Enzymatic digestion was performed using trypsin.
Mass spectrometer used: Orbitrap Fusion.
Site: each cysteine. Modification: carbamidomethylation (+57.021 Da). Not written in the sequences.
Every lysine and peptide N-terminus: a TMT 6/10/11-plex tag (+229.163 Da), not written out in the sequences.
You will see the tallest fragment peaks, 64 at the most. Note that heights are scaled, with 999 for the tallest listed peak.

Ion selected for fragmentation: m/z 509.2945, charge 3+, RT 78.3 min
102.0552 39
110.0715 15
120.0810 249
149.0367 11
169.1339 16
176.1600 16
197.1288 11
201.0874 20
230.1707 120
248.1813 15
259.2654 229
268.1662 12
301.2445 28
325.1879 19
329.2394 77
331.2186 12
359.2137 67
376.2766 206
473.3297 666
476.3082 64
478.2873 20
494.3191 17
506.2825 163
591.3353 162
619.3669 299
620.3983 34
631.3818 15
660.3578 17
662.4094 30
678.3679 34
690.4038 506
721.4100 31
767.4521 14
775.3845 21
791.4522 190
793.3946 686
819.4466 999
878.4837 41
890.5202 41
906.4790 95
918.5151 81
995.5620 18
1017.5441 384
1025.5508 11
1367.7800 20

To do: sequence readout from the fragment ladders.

With m/z 509.2945 and charge 3+, the precursor has a neutral mass of 1524.862 Da.

y ladder from the C-terminus, baseline water + proton = 19.018:
y1 376.2766: +357.2588 = K(+229.16)
y2 473.3297: +97.0531 = P
y3 620.3983: +147.0686 = F
What is left from the last y ion to MH+: 905.47 = a gap, left open

b ladder (N-terminus first), start = proton (1.007):
b1 329.2394: +328.2321 = V with the terminal +229.16
b2 476.3082: +147.0688 = F
b3 591.3353: +115.0271 = perhaps D
b4 678.3679: +87.0326 = S
b5 793.3946: +115.0267 = D
b6 906.4790: +113.0844 = L/I
Gap between the last b ion and the whole peptide (MH+, less water): 601.38 = a gap, left open

These singly charged ions give only part of the sequence: VF[115.0271]SDLFPK. L = Leu or Ile.

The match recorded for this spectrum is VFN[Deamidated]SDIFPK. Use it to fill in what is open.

115.0271 = N[Deamidated] (calculated 115.027)
Calculated mass 1524.859 Da; observed 1524.862 Da.

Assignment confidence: confident, 99%
Ions assigned: imm F (120.0810), tag ion (230.1707), a1+ (301.2445), b1+ (329.2394), y1+ (376.2766), y2+ (473.3297), b2+ (476.3082), b3+ (591.3353), y3+ (620.3983), b4-H2O+ (660.3578), b4+ (678.3679), b5-H2O+ (775.3845), b5+ (793.3946), a6+ (878.4837), b6+ (906.4790), y6-NH3+ (918.5151)